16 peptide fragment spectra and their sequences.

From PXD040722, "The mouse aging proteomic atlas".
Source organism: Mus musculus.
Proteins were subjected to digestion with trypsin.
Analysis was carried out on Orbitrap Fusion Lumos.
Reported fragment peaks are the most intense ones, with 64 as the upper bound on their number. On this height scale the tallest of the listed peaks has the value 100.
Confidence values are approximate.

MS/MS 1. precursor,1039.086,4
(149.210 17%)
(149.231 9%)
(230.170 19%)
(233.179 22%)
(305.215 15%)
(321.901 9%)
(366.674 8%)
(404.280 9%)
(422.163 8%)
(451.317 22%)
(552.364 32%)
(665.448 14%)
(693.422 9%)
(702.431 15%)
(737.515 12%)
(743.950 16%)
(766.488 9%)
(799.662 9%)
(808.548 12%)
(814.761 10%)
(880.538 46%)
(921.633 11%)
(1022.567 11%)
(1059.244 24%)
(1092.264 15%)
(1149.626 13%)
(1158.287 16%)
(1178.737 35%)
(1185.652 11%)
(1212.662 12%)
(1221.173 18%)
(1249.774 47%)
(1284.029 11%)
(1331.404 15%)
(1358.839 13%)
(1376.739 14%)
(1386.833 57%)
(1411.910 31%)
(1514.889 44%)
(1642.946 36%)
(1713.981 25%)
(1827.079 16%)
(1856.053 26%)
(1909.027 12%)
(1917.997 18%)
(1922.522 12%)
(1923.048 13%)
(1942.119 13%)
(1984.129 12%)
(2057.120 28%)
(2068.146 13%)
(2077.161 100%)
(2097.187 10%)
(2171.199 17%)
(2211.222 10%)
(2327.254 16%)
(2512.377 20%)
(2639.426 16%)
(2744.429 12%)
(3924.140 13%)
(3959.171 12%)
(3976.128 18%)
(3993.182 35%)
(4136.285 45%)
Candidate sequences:
#1 (+304.21)-K(+304.21)ALQEAHQQALDDLQAEEDK(+304.21)VNTLTK(+304.21) - confident, 99%
Peak identities:
- 305.215: tag ion
- 451.317: y1
- 552.364: y2
- 665.448: y3
- 737.515: b1
- 766.488: y4
- 808.548: b2
- 880.538: y5
- 921.633: b3
- 1149.626: b15++
- 1178.737: b5
- 1249.774: b6
- 1358.839: a7
- 1386.833: b7
- 1411.910: y7
- 1514.889: b8
- 1642.946: b9
- 1713.981: b10
- 1827.079: b11
- 1856.053: y11
- 1984.129: y12
- 2057.120: b13
- 2077.161: parent++
- 2097.187: y13
- 2327.254: y15
- 2639.426: y18

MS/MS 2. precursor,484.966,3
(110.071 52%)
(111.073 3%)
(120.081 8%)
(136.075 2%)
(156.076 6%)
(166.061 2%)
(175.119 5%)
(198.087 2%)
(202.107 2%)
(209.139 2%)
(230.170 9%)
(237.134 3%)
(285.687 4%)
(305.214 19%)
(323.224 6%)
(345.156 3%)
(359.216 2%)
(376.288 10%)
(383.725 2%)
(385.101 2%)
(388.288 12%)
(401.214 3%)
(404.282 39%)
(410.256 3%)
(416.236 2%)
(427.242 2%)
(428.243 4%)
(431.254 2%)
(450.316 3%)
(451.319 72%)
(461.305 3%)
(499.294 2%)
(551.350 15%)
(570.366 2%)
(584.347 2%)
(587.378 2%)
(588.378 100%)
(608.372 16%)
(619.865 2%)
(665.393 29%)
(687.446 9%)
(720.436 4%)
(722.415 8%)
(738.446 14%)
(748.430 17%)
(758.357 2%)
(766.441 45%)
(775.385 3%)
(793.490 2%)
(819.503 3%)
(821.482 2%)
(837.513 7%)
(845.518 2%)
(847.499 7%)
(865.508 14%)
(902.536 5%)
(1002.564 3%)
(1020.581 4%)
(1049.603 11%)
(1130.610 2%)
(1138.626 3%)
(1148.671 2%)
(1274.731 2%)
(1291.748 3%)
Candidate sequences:
#1 (+304.21)-VFGGTVHK(+304.21) - confident, 99%
Peak identities:
- 110.071: immonium H
- 111.073: immonium H isotope
- 120.081: immonium F
- 209.139: int. VH-CO
- 237.134: int. VH
- 305.214: tag ion
- 376.288: a1
- 404.282: b1
- 451.319: y1
- 551.350: b2
- 570.366: y2-H2O
- 588.378: y2
- 608.372: b3
- 665.393: b4
- 687.446: y3
- 738.446: a5
- 748.430: b5-H2O
- 766.441: b5
- 837.513: a6
- 845.518: y5
- 847.499: b6-H2O
- 865.508: b6
- 902.536: y6
- 1002.564: b7
- 1049.603: y7

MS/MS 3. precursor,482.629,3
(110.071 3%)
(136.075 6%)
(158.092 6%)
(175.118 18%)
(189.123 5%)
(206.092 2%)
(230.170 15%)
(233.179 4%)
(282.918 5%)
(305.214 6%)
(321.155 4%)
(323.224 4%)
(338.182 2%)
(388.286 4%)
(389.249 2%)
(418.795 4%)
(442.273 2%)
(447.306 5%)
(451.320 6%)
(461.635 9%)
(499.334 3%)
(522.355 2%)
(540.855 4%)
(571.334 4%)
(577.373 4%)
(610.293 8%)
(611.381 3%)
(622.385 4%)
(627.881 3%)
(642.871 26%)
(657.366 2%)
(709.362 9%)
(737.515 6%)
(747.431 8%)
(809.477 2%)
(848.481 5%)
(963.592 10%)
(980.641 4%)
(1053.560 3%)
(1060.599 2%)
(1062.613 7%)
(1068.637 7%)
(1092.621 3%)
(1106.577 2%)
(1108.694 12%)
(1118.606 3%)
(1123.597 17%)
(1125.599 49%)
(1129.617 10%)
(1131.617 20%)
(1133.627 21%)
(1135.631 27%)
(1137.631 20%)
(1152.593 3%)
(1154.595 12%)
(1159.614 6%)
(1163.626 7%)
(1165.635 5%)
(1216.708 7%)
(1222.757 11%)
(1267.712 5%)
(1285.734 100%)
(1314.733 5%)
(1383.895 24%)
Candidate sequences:
#1 (+304.21)-K(+304.21)VGSQYR - fairly confident, 90%
Peak identities:
- 136.075: immonium Y
- 158.092: y1-NH3
- 175.118: y1
- 305.214: tag ion
- 321.155: y2-NH3
- 338.182: y2
- 418.795: b2++
- 447.306: b3++
- 610.293: y5
- 709.362: y6
- 737.515: b1
- 980.641: b4
- 1108.694: b5

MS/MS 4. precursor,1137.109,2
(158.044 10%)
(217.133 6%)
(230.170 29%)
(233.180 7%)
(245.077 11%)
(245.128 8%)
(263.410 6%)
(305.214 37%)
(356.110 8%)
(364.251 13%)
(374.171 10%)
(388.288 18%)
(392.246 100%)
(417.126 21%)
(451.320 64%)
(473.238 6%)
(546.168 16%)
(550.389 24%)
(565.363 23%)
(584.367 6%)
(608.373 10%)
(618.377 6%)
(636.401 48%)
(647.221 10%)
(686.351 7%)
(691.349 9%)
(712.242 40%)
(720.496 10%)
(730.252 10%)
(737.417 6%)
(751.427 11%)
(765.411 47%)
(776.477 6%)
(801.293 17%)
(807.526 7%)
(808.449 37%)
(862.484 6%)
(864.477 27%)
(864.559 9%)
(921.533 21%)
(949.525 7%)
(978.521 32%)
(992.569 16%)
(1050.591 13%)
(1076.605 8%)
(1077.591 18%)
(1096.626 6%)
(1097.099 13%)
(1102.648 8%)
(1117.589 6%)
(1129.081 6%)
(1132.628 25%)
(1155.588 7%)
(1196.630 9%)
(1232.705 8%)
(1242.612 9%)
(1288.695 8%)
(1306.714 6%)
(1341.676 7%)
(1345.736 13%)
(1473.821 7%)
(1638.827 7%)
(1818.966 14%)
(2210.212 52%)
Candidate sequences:
#1 (+304.21)-SPFEVNVGM(+15.99)ALGDANK(+304.21) - confident, 99%
Peak identities:
- 217.133: int. PF-CO
- 245.128: int. PF
- 305.214: tag ion
- 364.251: a1
- 374.171: int. PFE
- 392.246: b1
- 451.320: y1
- 473.238: int. PFEV
- 565.363: y2
- 608.373: a3
- 636.401: y3
- 686.351: int. PFEVNV
- 737.417: a4
- 751.427: y4
- 765.411: b4
- 808.449: y5
- 864.477: b5
- 921.533: y6
- 978.521: b6
- 992.569: y7
- 1077.591: b7
- 1117.589: b8-NH3
- 1132.628: y9-CH4SO
- 1196.630: y9
- 1345.736: y11-CH4SO

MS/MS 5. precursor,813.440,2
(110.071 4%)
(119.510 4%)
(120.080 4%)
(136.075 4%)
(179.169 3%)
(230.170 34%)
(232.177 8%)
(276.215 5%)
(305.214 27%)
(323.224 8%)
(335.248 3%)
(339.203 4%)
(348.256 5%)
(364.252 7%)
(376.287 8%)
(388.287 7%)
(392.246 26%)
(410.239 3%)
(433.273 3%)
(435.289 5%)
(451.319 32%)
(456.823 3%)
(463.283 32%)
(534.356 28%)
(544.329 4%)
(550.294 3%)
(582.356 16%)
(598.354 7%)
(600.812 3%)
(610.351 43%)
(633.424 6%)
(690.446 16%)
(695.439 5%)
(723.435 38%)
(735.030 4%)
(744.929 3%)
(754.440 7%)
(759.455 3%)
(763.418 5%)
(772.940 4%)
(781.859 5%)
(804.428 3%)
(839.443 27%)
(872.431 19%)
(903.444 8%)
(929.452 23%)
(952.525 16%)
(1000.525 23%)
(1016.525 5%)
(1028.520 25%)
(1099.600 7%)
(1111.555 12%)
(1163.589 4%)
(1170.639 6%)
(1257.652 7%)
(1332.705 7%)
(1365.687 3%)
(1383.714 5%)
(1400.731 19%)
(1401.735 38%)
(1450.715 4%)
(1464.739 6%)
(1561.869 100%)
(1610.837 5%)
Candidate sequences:
#1 [+304.2071]-SAFLC[+45.9877]GVM[+15.9949]K[+304.2071] - fairly confident, 90%
Peak identities:
- 120.080: immonium F
- 305.214: tag ion
- 364.252: a1
- 392.246: b1
- 435.289: a2
- 451.319: y1
- 463.283: b2
- 534.356: y2-CH4SO
- 582.356: a3
- 598.354: y2
- 610.351: b3
- 633.424: y3-CH4SO
- 690.446: y4-CH4SO
- 695.439: a4
- 723.435: b4
- 754.440: y4
- 804.428: parent-H2O++
- 839.443: y5-CH4SO
- 872.431: b5
- 903.444: y5
- 929.452: b6
- 952.525: y6-CH4SO
- 1000.525: a7
- 1016.525: y6
- 1028.520: b7
- 1099.600: y7-CH4SO
- 1111.555: b8-CH4SO
- 1163.589: y7
- 1170.639: y8-CH4SO

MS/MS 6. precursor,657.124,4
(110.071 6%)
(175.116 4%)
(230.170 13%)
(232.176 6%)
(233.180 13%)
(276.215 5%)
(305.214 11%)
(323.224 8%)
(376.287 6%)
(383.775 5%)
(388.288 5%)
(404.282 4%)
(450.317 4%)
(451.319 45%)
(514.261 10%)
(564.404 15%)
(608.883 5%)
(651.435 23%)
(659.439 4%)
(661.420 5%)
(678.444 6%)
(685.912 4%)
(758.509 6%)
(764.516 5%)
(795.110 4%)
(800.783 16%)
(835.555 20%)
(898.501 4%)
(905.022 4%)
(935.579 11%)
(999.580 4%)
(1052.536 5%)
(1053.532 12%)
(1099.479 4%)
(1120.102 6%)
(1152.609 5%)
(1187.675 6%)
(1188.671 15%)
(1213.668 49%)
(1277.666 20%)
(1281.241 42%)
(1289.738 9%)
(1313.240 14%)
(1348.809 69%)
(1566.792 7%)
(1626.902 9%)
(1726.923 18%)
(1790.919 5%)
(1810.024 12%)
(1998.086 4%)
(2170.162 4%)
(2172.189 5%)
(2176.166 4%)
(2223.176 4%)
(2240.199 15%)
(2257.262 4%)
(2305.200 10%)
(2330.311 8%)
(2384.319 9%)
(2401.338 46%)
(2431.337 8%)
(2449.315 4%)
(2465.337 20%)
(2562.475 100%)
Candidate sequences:
#1 (+304.21)-M(+15.99)K(+304.21)DYDLREDAISIK(+304.21) - confident, 99%
Peak identities:
- 305.214: tag ion
- 451.319: y1
- 514.261: int. DLRE
- 564.404: y2
- 651.435: y3
- 764.516: y4
- 835.555: y5
- 935.579: b3-CH4SO
- 999.580: b3
- 1213.668: b5-CH4SO
- 1277.666: b5
- 1313.240: parent++
- 1348.809: y9
- 1626.902: y11
- 1726.923: b9-CH4SO
- 1790.919: b9
- 1998.086: b12-CH4SO

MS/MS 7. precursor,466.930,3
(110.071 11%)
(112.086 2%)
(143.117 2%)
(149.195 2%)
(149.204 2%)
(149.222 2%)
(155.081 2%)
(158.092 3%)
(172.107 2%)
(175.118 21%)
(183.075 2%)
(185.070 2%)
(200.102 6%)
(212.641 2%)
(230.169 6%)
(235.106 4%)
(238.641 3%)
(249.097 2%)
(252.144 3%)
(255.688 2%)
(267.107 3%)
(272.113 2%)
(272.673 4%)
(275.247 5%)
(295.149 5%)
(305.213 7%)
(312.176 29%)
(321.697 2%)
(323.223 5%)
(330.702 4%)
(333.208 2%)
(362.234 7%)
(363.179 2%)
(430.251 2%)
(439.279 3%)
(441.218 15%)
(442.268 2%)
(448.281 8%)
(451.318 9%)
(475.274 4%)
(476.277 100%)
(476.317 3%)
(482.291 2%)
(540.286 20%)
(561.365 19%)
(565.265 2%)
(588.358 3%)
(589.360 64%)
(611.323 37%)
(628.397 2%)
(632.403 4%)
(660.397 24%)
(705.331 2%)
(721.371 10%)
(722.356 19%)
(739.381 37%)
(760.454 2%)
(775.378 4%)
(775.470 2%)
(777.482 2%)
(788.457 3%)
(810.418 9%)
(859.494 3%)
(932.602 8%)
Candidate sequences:
#1 (+304.21)-GNLAQAVEHR - confident, 99%
Peak identities:
- 110.071: immonium H
- 112.086: immonium R-NH3
- 158.092: y1-NH3
- 172.107: int. AQ-CO
- 175.118: y1
- 200.102: int. AQ
- 249.097: int. EH-H2O
- 267.107: int. EH
- 295.149: y2-NH3
- 305.213: tag ion
- 312.176: y2
- 362.234: b1
- 441.218: y3
- 448.281: a2
- 476.277: b2
- 540.286: y4
- 561.365: a3
- 589.360: b3
- 611.323: y5
- 632.403: a4
- 660.397: b4
- 721.371: y6-H2O
- 722.356: y6-NH3
- 739.381: y6
- 788.457: b5
- 810.418: y7
- 859.494: b6

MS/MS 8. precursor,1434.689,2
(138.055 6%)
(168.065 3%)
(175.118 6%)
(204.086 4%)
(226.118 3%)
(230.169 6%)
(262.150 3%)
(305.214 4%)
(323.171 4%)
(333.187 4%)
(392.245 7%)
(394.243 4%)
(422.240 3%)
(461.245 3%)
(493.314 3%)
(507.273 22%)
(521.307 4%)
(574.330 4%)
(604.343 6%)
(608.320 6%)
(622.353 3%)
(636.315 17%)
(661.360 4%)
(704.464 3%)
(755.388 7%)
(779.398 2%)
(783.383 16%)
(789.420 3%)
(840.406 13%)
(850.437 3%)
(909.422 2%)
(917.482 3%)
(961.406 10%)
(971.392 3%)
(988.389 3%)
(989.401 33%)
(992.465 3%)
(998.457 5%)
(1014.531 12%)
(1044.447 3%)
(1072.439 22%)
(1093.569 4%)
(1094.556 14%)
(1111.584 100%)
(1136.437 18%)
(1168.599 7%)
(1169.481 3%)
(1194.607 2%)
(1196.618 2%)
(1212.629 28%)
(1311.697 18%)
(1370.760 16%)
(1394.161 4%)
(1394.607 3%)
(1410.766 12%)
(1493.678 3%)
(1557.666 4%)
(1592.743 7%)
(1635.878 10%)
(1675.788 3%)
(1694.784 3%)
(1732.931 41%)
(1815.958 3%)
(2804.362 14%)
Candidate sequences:
#1 [+304.2071]-SDEFGC[+45.9877]M[+15.9949]PPQVVTPPQQSIQASR - fairly confident, 90%
Peak identities:
- 175.118: y1
- 226.118: int. PQ
- 262.150: y2
- 305.214: tag ion
- 323.171: int. PPQ
- 333.187: y3
- 392.245: b1
- 422.240: int. PPQV
- 461.245: y4
- 507.273: b2
- 521.307: int. PPQVV
- 574.330: y5
- 608.320: a3
- 622.353: int. PPQVVT
- 636.315: b3
- 661.360: y6
- 755.388: a4
- 783.383: b4
- 789.420: y7
- 840.406: b5
- 917.482: y8
- 961.406: a6
- 971.392: b6-H2O
- 989.401: b6
- 1014.531: y9
- 1072.439: b7-CH4SO
- 1093.569: y10-H2O
- 1094.556: y10-NH3
- 1111.584: y10
- 1136.437: b7
- 1212.629: y11
- 1311.697: y12
- 1394.607: b10-CH4SO
- 1410.766: y13
- 1493.678: b11-CH4SO
- 1557.666: b11
- 1592.743: b12-CH4SO
- 1635.878: y15
- 1732.931: y16
- 1815.958: y17-CH4SO

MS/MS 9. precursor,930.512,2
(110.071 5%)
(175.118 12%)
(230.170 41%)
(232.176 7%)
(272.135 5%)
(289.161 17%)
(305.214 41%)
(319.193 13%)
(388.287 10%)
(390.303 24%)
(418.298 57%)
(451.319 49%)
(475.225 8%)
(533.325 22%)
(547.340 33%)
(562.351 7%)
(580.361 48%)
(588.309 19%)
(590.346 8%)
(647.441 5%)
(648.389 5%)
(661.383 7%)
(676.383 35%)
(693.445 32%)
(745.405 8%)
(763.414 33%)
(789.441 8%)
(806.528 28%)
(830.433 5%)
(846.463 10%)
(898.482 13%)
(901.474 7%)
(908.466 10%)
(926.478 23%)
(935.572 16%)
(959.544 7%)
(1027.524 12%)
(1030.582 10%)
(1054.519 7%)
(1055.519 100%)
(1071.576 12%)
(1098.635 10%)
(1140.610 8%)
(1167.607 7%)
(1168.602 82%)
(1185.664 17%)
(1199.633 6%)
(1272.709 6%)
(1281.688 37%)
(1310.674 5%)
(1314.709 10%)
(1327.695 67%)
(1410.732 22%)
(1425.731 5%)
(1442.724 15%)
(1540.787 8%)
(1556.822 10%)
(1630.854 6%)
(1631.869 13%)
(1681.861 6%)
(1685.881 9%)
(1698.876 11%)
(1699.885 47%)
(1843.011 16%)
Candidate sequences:
#1 (+304.21)-LDGAQGLALEIGENR - confident, 99%
Peak identities:
- 175.118: y1
- 272.135: y2-NH3
- 289.161: y2
- 305.214: tag ion
- 390.303: a1
- 418.298: b1
- 475.225: y4
- 533.325: b2
- 562.351: a3
- 588.309: y5
- 590.346: b3
- 661.383: b4
- 789.441: b5
- 830.433: y7
- 846.463: b6
- 901.474: y8
- 959.544: b7
- 1030.582: b8
- 1071.576: y10
- 1199.633: y11
- 1272.709: b10
- 1310.674: y13-NH3
- 1327.695: y13
- 1442.724: y14

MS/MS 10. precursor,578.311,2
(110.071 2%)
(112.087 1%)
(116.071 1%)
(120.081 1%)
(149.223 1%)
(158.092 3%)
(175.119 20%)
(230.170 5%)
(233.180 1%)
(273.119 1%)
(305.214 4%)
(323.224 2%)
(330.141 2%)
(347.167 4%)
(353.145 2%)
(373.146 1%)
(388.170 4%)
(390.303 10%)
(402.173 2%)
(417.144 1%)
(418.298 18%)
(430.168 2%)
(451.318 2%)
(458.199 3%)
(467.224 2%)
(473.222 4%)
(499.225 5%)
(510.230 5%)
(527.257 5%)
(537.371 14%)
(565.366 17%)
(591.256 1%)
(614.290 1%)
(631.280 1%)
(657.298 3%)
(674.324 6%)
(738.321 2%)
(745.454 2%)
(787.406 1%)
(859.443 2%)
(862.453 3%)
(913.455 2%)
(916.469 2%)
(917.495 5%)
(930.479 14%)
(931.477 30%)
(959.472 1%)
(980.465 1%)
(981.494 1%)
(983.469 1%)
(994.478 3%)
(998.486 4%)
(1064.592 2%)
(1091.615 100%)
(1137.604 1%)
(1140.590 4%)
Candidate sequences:
#1 (+304.21)-IFPM(+15.99)GDR - confident, 99%
Peak identities:
- 112.087: immonium R-NH3
- 120.081: immonium F
- 158.092: y1-NH3
- 175.119: y1
- 273.119: y2-NH3
- 305.214: tag ion
- 330.141: y3-NH3
- 347.167: y3
- 390.303: a1
- 417.144: int. PM(+15.99)GD
- 418.298: b1
- 527.257: y5-CH4SO
- 537.371: a2
- 565.366: b2
- 591.256: y5
- 674.324: y6-CH4SO
- 738.321: y6
- 745.454: b4-CH4SO
- 981.494: b6

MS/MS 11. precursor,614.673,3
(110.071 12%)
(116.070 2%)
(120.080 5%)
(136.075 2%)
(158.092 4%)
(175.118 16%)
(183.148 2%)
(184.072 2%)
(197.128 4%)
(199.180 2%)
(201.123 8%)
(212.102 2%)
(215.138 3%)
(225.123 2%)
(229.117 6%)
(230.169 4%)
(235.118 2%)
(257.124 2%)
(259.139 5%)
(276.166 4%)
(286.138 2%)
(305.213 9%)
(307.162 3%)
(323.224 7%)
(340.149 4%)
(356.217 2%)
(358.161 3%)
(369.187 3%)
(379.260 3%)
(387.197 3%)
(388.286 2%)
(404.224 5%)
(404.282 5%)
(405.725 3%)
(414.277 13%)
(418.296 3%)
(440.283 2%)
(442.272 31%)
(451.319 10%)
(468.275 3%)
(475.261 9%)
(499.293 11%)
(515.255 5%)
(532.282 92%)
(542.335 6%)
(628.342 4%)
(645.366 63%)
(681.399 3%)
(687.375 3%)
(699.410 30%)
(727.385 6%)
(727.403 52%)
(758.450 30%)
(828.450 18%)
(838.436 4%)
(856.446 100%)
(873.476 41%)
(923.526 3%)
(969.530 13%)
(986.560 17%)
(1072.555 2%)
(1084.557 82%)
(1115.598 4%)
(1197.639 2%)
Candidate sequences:
#1 (+304.21)-HGDLELDILGAQTR - confident, 99%
Peak identities:
- 110.071: immonium H
- 158.092: y1-NH3
- 175.118: y1
- 201.123: int. DL-CO
- 229.117: int. DL
- 257.124: int. GAQ
- 259.139: y2-NH3
- 276.166: y2
- 286.138: int. GDL
- 305.213: tag ion
- 340.149: int. DLE-H2O
- 356.217: int. LEL
- 358.161: int. DLE
- 387.197: y3-NH3
- 404.224: y3
- 414.277: a1
- 442.272: b1
- 475.261: y4
- 499.293: b2
- 515.255: y5-NH3
- 532.282: y5
- 628.342: y6-NH3
- 645.366: y6
- 699.410: a4
- 727.403: b4
- 758.450: y7
- 828.450: a5
- 838.436: b5-H2O
- 856.446: b5
- 873.476: y8
- 969.530: b6
- 986.560: y9
- 1084.557: b7
- 1115.598: y10
- 1197.639: b8

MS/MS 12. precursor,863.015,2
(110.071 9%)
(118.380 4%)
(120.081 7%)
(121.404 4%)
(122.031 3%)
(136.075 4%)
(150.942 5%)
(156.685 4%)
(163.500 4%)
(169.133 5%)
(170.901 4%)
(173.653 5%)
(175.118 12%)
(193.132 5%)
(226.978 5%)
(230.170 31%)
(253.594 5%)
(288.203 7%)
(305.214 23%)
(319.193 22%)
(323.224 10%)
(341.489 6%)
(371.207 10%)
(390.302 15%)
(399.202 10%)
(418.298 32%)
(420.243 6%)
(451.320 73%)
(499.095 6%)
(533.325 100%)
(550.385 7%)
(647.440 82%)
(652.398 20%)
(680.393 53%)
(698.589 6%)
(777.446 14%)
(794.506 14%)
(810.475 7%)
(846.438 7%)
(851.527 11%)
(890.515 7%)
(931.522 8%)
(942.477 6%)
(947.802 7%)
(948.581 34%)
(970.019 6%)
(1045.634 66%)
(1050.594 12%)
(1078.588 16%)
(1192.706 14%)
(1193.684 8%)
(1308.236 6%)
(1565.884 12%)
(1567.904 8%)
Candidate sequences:
#1 (+304.21)-LDFPPGFPVK(+304.21) - confident, 99%
Peak identities:
- 120.081: immonium F
- 305.214: tag ion
- 390.302: a1
- 399.202: int. FPPG
- 418.298: b1
- 451.320: y1
- 533.325: b2
- 550.385: y2
- 647.440: y3
- 652.398: a3
- 680.393: b3
- 777.446: b4
- 794.506: y4
- 851.527: y5
- 931.522: b6
- 948.581: y6
- 1045.634: y7
- 1050.594: a7
- 1078.588: b7
- 1192.706: y8

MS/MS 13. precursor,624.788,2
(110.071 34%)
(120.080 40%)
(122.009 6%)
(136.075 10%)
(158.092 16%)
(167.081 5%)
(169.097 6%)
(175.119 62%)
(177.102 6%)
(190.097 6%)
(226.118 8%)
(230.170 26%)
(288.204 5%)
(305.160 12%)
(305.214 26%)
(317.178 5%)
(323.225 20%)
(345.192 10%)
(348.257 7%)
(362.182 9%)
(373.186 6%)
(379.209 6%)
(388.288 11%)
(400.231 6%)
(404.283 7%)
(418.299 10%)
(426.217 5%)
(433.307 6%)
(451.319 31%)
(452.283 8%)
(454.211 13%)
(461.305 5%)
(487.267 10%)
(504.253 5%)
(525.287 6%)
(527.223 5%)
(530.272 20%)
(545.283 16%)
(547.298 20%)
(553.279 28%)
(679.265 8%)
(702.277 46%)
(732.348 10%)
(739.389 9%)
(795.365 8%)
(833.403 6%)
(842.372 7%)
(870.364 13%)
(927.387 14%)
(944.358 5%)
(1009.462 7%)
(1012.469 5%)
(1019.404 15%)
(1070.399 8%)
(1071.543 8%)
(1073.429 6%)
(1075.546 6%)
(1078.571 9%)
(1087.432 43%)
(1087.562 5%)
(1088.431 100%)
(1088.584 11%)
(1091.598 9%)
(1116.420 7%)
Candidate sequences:
#1 [+304.2071]-C[+45.9877]VC[+45.9877]PAGFR - fairly confident, 90%
Peak identities:
- 120.080: immonium F
- 158.092: y1-NH3
- 175.119: y1
- 226.118: int. PAG
- 305.160: y2-NH3
- 305.214: tag ion
- 362.182: y3-NH3
- 373.186: int. PAGF
- 379.209: y3
- 426.217: a1
- 454.211: b1
- 525.287: a2
- 530.272: y5-NH3
- 547.298: y5
- 553.279: b2
- 679.265: y6-NH3
- 702.277: b3
- 795.365: y7
- 842.372: a5
- 870.364: b5
- 927.387: b6

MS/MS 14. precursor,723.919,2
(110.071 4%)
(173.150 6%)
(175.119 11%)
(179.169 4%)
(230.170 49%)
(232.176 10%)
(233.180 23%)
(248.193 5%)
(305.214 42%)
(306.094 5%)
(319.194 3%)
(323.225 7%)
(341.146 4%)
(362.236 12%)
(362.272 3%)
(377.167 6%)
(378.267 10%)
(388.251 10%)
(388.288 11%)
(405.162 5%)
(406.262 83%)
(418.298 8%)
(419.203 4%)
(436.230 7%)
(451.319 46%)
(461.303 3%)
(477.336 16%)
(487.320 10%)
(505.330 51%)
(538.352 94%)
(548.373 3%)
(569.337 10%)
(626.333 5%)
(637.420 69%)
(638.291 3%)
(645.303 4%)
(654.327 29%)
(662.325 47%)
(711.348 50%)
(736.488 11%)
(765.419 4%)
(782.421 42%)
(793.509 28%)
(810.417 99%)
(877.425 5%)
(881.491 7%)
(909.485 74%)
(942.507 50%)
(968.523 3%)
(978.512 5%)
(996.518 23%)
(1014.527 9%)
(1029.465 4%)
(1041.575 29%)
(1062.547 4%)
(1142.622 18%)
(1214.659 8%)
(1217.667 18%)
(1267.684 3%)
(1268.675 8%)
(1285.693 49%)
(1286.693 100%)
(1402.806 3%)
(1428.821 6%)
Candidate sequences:
#1 [+304.2071]-TVC[+45.9877]GVVSK[+304.2071] - fairly confident, 90%
Peak identities:
- 305.214: tag ion
- 306.094: int. VC[+45.9877]G
- 378.267: a1
- 388.251: y5-H2O++
- 405.162: int. VC[+45.9877]GV
- 406.262: b1
- 451.319: y1
- 477.336: a2
- 487.320: b2-H2O
- 505.330: b2
- 538.352: y2
- 626.333: a3
- 637.420: y3
- 654.327: b3
- 711.348: b4
- 736.488: y4
- 782.421: a5
- 793.509: y5
- 810.417: b5
- 881.491: a6
- 909.485: b6
- 942.507: y6
- 968.523: a7
- 978.512: b7-H2O
- 996.518: b7
- 1041.575: y7

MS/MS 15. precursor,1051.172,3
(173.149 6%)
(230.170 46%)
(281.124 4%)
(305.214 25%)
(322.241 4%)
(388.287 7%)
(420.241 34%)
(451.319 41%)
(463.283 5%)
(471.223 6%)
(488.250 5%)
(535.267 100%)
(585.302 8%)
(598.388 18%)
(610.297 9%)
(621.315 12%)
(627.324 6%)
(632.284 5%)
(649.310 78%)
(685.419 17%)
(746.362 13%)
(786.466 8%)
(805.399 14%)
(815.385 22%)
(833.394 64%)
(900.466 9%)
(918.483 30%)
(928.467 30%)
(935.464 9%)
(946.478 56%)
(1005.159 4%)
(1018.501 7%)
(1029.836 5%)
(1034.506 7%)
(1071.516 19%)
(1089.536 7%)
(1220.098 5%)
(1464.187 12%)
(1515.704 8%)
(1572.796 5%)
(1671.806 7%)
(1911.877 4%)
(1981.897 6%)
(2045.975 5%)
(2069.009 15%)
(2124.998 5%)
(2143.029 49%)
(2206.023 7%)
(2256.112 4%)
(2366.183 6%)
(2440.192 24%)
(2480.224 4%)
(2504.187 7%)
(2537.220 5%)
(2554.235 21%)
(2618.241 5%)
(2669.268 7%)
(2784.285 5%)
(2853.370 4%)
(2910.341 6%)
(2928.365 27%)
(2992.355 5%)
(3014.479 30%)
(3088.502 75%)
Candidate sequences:
#1 [+304.2071]-DDNPSLPPFERPEAEAM[+15.9949]C[+45.9877]TSFK[+304.2071] - fairly confident, 90%
Peak identities:
- 305.214: tag ion
- 420.241: b1
- 451.319: y1
- 471.223: int. PPFE
- 535.267: b2
- 598.388: y2
- 621.315: a3
- 627.324: int. PPFER
- 632.284: b3-NH3
- 649.310: b3
- 685.419: y3
- 746.362: b4
- 786.466: y4
- 805.399: a5
- 815.385: b5-H2O
- 833.394: b5
- 918.483: a6
- 928.467: b6-H2O
- 935.464: y5
- 946.478: b6
- 1018.501: y6-CH4SO
- 1029.836: parent-CH4SO+++
- 1089.536: y7-CH4SO
- 1515.704: y11-CH4SO
- 1572.796: b11
- 1671.806: y12-CH4SO
- 2206.023: y16

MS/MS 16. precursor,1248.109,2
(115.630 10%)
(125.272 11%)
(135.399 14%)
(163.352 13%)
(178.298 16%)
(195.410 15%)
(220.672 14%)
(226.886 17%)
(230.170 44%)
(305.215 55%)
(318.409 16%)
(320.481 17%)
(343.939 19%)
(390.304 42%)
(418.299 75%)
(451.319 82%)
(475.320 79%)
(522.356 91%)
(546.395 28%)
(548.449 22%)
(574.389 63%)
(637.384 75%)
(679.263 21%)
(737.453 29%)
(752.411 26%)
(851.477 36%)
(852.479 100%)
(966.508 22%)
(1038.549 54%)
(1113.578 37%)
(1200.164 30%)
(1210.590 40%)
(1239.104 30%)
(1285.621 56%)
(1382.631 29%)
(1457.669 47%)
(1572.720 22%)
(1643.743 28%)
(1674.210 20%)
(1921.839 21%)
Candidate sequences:
#1 (+304.21)-LGVYDADGDGDFDVDDAK(+304.21) - confident, 99%
Peak identities:
- 305.215: tag ion
- 390.304: a1
- 418.299: b1
- 451.319: y1
- 475.320: b2
- 522.356: y2
- 546.395: a3
- 574.389: b3
- 637.384: y3
- 737.453: b4
- 752.411: y4
- 851.477: y5
- 852.479: b5
- 966.508: y6
- 1038.549: b7
- 1113.578: y7
- 1210.590: b9
- 1239.104: parent-H2O++
- 1285.621: y9
- 1382.631: b11
- 1457.669: y11
- 1643.743: y13
- 1921.839: y15